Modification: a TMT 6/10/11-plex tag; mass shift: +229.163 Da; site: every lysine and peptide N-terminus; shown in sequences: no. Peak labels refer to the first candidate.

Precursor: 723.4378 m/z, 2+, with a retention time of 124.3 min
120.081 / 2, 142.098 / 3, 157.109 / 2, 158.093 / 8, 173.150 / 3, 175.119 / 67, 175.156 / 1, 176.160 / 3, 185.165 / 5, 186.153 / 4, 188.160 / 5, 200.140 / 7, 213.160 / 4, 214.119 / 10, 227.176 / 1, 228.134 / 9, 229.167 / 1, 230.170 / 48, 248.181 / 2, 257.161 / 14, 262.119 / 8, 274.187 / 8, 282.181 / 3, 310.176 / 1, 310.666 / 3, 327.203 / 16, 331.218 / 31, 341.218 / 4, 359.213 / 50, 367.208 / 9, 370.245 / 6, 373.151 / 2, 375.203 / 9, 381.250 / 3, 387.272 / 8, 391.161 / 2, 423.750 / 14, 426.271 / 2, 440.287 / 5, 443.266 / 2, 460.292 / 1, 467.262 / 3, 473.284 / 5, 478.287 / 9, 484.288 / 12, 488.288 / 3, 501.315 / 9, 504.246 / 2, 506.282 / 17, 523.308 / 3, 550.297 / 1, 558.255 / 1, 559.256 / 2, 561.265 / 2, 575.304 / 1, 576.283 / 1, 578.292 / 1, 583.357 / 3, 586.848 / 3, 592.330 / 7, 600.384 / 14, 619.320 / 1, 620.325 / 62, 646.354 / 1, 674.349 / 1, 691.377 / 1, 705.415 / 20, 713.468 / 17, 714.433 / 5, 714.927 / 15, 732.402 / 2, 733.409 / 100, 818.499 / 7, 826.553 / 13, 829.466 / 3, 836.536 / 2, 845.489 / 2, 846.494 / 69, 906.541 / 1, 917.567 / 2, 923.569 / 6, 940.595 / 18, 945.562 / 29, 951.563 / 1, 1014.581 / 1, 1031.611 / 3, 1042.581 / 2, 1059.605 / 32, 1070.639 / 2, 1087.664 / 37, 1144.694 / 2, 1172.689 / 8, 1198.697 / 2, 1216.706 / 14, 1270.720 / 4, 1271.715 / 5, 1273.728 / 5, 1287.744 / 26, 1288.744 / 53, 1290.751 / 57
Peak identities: 175.12 -> y1, 274.19 -> y2, 387.27 -> y3, 501.32 -> y4, 600.38 -> y5, 713.47 -> y6, 826.55 -> y7, 940.60 -> y8, 1087.66 -> y9, 359.21 -> b1, 506.28 -> b2, 620.33 -> b3, 733.41 -> b4, 846.49 -> b5, 945.56 -> b6, 1059.61 -> b7, 1172.69 -> b8, 157.11 -> y1-H2O, 158.09 -> y1-NH3, 257.16 -> y2-NH3, 370.25 -> y3-NH3, 484.29 -> y4-NH3, 583.36 -> y5-NH3, 923.57 -> y8-NH3, 1070.64 -> y9-NH3, 829.47 -> b5-NH3, 1042.58 -> b7-NH3, 331.22 -> a1, 478.29 -> a2, 592.33 -> a3, 705.42 -> a4, 818.50 -> a5, 917.57 -> a6, 1031.61 -> a7, 1144.69 -> a8, 714.43 -> prec-H2O++, 714.93 -> prec-NH3++, 185.17 -> IV-CO internal, 200.14 -> NL-CO internal, 213.16 -> IV internal, 214.12 -> VN internal, 227.18 -> LI internal, 228.13 -> NL internal, 262.12 -> FN internal, 327.20 -> IVN internal, 341.22 -> NLI internal, 375.20 -> FNL internal, 426.27 -> VNLV internal, 440.29 -> NLIV internal, 488.29 -> FNLI internal, 120.08 -> immonium F, 230.17 -> intact tag
First choice: EFNLIVNLVR
Confidence: 0.99
Modifications: only the fixed ones; Error: +0.4 ppm; Intensity explained: 76%; Cleavages seen: 9 of 9; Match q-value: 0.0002; From protein: Alpha-actinin, sarcomeric (Actn, P18091); Protein positions: 596-605; Order not fixed by the main ion series: none

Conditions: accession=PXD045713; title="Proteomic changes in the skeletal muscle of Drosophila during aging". The sample under study is from Drosophila melanogaster. Conditions of this sample: run type: fraction series; strain: w1118; material: thorax (skeletal muscle), male; mixed conditions: age 1 week and 8 weeks; fraction: 8. Digestion of the proteins employed trypsin. The measurements used Orbitrap Fusion as the mass spectrometer and HCD for fragmentation.